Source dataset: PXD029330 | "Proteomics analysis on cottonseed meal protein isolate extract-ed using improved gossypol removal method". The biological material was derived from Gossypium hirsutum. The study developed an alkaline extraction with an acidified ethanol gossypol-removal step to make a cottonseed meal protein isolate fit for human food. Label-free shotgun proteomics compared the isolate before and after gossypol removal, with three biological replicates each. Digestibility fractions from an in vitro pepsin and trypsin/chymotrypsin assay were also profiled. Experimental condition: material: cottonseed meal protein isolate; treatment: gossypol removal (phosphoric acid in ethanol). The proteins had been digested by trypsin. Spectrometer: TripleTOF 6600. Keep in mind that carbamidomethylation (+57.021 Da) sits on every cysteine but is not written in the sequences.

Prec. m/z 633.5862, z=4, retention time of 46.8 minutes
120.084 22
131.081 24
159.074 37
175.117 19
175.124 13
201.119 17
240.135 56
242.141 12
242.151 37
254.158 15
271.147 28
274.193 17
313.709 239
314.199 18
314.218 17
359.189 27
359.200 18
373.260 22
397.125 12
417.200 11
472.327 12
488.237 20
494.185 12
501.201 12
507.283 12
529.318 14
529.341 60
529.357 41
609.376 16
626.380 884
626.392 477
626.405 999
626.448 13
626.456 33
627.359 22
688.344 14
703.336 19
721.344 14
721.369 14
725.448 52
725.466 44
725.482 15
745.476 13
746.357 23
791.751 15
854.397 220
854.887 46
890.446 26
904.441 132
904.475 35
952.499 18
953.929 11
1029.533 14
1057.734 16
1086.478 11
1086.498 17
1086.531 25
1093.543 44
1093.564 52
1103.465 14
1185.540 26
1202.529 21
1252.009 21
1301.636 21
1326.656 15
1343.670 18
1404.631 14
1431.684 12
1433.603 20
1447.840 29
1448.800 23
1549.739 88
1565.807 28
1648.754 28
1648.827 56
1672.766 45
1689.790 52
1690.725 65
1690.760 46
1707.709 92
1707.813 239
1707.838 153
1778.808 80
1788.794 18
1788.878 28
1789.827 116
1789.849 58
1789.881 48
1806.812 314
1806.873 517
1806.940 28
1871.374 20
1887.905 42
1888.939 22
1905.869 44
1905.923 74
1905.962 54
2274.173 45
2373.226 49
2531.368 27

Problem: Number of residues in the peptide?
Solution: It contains 23 residues.

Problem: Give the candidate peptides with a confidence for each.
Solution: GTVTFVTHENKESYNVVPGVVVR (99%)

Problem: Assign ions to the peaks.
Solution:
* 1806.87 = b16
* 626.39 = y6
* 1707.81 = b15
* 313.71 = y6^2
* 854.40 = b15^2
* 1905.92 = b17
* 529.34 = y5
* 1789.85 = b16-17
* 240.14 = b3-18
* 1689.79 = b15-18
* 2373.23 = y21
* 1789.88 = b16-18 13C
* 1690.76 = b15-17
* 2274.17 = y20
* 725.47 = y7
* 1887.91 = b17-18
* 159.07 = b2
* 904.48 = y16-18^2
* 1788.88 = b16-18
* 359.19 = b4
* 1086.53 = b10
* 131.08 = a2
* 373.26 = y3
* 1888.94 = b17-17
* 175.12 = y1
* 1343.67 = b12
* 609.38 = y6-17
* 791.75 = y21^3
* 1326.66 = b12-17
* 494.19 = int. ESYN
* 472.33 = y4

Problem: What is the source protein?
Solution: Vicilin GC72-A (P09799), residues 251 to 273; the same sequence is also encoded elsewhere (other genes: 2).

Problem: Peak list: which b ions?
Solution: b2, b4, b10, b12, b15, b16 and b17.

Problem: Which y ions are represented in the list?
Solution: y1, y3, y4, y5, y6, y7, y20 and y21.

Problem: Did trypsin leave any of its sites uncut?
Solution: Total missed: 1 (after K11).